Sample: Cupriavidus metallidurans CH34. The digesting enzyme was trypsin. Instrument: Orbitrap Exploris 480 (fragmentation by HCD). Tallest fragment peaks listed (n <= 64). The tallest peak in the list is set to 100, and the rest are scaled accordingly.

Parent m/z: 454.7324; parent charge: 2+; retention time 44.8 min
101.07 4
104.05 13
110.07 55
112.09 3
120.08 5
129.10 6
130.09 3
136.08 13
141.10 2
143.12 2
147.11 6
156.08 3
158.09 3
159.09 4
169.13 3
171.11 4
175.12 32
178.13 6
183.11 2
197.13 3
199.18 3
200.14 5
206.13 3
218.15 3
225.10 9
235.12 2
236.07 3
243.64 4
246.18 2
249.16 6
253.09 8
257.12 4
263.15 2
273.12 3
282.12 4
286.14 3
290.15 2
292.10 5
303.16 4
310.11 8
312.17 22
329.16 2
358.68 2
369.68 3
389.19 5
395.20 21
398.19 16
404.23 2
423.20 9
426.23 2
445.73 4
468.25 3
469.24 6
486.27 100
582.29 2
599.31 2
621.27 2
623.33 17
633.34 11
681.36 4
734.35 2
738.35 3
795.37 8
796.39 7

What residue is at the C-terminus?
It is arginine (R).

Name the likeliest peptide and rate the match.
1. LGDHPVDR (secure)

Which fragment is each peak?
{"y1": 175.12, "y2": 290.15, "y4": 486.27, "y4^2": 243.64, "y5": 623.33, "y5^2": 312.17, "y6": 738.35, "y6^2": 369.68, "y7": 795.37, "y7^2": 398.19, "b2": 171.11, "b3": 286.14, "b4": 423.20, "b7": 734.35, "y1-NH3": 158.09, "y2-NH3": 273.12, "y4-H2O": 468.25, "y4-NH3": 469.24, "y5-H2O^2": 303.16, "y7-H2O^2": 389.19, "a2": 143.12, "a4": 395.20, "precursor-H2O^2": 445.73, "internal-PV-CO": 169.13, "internal-PV": 197.13, "internal-DH-CO": 225.10, "internal-HP": 235.12, "internal-DH": 253.09, "internal-GDH": 310.11, "imm(H)": 110.07, "imm(R-NH3)": 112.09}